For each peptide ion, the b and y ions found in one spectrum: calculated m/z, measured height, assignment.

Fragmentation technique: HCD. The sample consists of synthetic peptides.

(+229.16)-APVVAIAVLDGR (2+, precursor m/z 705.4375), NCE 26
pic 175.119 intensité 0.05 <y1>
pic 232.140 intensité 0.98 <y2>
pic 301.207 intensité 1.00 <b1>
pic 347.167 intensité 0.02 <y3>
pic 398.260 intensité 0.02 <b2>
pic 460.251 intensité 0.02 <y4>
pic 497.328 intensité 0.05 <b3>
pic 555.338 intensité 0.08 <y11^2>
pic 596.397 intensité 0.07 <b4>
pic 630.357 intensité 0.04 <y6>
pic 667.434 intensité 0.07 <b5>
pic 743.441 intensité 0.04 <y7>
pic 780.518 intensité 0.08 <b6>
pic 814.478 intensité 0.08 <y8>
pic 851.555 intensité 0.09 <b7>
pic 913.547 intensité 0.05 <y9>
pic 950.624 intensité 0.08 <b8>
pic 1012.615 intensité 0.02 <y10>
pic 1063.708 intensité 0.05 <b9>
pic 1109.668 intensité 0.93 <y11>
pic 1178.735 intensité 0.63 <b10>

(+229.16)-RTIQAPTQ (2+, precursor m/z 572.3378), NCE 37
pic 147.076 intensité 0.85 <y1>
pic 248.124 intensité 0.57 <y2>
pic 345.177 intensité 1.00 <y3>
pic 364.734 intensité 0.60 <b4^2>
pic 400.253 intensité 0.67 <b5^2>
pic 416.214 intensité 0.18 <y4>
pic 448.779 intensité 0.62 <b6^2>
pic 499.303 intensité 0.49 <b7^2>
pic 600.403 intensité 0.21 <b3>
pic 728.462 intensité 0.57 <b4>
pic 799.499 intensité 0.70 <b5>
pic 997.599 intensité 0.14 <b7>

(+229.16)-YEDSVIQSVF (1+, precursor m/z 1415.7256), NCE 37
pic 393.234 intensité 0.16 <b1>
pic 522.276 intensité 0.17 <b2>
pic 637.303 intensité 1.00 <b3>
pic 724.335 intensité 0.97 <b4>
pic 823.404 intensité 0.57 <b5>
pic 936.488 intensité 0.26 <b6>
pic 1064.546 intensité 0.15 <b7>
pic 1151.578 intensité 0.04 <b8>

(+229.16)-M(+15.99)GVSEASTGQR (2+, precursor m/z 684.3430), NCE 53
pic 175.119 intensité 1.00 <y1>
pic 303.178 intensité 0.08 <y2>
pic 360.199 intensité 0.43 <y3>
pic 377.206 intensité 0.04 <b1>
pic 434.227 intensité 0.03 <b2>
pic 461.247 intensité 0.18 <y4>
pic 533.295 intensité 0.03 <b3>
pic 548.279 intensité 0.08 <y5>
pic 619.316 intensité 0.27 <y6>
pic 620.328 intensité 0.08 <b4>
pic 748.358 intensité 0.10 <y7>
pic 749.370 intensité 0.07 <b5>
pic 835.390 intensité 0.07 <y8>
pic 934.459 intensité 0.03 <y9>
pic 991.480 intensité 0.15 <y10>

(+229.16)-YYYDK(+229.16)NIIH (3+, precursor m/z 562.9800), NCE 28
pic 156.077 intensité 0.75 <y1>
pic 269.161 intensité 0.12 <y2>
pic 393.234 intensité 0.02 <b1>
pic 427.276 intensité 0.03 <y5^2>
pic 496.288 intensité 0.01 <y4>
pic 556.297 intensité 0.08 <b2>
pic 596.326 intensité 0.17 <b5^2>
pic 653.348 intensité 0.74 <b6^2>
pic 709.890 intensité 1.00 <b7^2>
pic 719.360 intensité 0.02 <b3>
pic 766.432 intensité 0.93 <b8^2>
pic 834.387 intensité 0.07 <b4>
pic 968.573 intensité 0.01 <y6>

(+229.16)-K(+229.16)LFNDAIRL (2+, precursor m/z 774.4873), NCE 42
pic 288.203 intensité 0.10 <y2>
pic 401.287 intensité 0.03 <y3>
pic 472.324 intensité 0.63 <y4>
pic 481.315 intensité 0.06 <b4^2>
pic 538.829 intensité 1.00 <b5^2>
pic 574.347 intensité 0.27 <b6^2>
pic 587.351 intensité 0.02 <y5>
pic 587.428 intensité 0.20 <b1>
pic 630.889 intensité 0.07 <b7^2>
pic 701.394 intensité 0.03 <y6>
pic 708.940 intensité 0.03 <b8^2>
pic 847.581 intensité 0.02 <b3>
pic 848.462 intensité 0.08 <y7>
pic 961.547 intensité 0.07 <y8>
pic 1076.651 intensité 0.24 <b5>
pic 1147.688 intensité 0.05 <b6>
pic 1260.772 intensité 0.06 <b7>